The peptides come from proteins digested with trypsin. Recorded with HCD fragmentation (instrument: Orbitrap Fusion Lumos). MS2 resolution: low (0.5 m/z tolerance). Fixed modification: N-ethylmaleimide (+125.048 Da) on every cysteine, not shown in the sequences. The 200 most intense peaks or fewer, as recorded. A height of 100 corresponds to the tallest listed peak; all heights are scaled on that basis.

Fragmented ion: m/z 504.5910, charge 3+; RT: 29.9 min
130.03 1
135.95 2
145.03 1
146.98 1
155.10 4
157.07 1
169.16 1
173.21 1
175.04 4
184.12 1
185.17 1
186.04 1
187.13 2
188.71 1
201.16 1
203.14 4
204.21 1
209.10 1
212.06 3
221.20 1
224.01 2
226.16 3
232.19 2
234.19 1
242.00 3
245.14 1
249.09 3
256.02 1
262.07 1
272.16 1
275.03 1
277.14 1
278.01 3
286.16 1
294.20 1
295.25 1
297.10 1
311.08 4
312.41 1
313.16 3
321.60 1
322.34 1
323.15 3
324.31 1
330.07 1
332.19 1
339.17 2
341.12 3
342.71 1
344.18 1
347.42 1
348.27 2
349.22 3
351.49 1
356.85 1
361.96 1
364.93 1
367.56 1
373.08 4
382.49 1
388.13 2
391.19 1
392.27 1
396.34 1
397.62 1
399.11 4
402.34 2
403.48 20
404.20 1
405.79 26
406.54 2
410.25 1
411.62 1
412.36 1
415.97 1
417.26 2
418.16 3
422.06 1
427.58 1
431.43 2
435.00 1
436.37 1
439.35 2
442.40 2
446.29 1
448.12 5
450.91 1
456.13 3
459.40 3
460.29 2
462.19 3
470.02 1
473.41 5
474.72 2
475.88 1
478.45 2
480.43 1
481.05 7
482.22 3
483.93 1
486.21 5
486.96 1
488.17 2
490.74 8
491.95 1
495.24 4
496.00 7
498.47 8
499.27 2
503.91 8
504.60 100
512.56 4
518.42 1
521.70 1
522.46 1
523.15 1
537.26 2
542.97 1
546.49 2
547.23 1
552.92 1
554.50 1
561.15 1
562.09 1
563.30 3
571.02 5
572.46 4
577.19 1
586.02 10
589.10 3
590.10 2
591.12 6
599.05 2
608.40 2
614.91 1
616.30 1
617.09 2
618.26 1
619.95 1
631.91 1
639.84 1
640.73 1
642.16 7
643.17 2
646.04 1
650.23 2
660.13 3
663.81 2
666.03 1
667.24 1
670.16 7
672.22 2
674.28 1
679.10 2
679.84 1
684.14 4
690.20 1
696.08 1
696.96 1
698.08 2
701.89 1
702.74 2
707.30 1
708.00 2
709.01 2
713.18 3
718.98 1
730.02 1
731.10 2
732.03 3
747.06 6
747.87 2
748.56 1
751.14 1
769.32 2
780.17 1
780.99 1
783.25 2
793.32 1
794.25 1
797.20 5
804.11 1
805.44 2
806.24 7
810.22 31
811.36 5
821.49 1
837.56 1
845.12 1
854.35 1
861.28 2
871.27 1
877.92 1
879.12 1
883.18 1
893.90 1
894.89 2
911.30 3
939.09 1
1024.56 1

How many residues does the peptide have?
15 amino acid residues.

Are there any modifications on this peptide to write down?
No reportable modification.

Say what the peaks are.
y(1) +R (175.04), y(4) +GEG (418.16), y(5)++ +H (278.01), y(6) +S (642.16), y(7) +A (713.18), y(8) +P (810.22), y(8)++ (405.79), y(9)++ +I (462.19), y(10)++ +T (512.56), y(11)++ +F (586.02), b(2) +PG (155.10), b(3) +S (242.00), b(4) +V (341.12), b(5) +F (488.17), b(6) +T (589.10), b(4)-H2O (323.15), y(6) isotope (643.17), y(8) isotope (811.36)

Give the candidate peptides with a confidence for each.
1. PGSVFTIPASHGEGR - 0.99

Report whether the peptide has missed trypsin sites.
No missed cleavages.

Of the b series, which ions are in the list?
b2, b3, b4, b5 and b6.

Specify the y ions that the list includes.
y1, y4, y5, y6, y7, y8, y9, y10 and y11.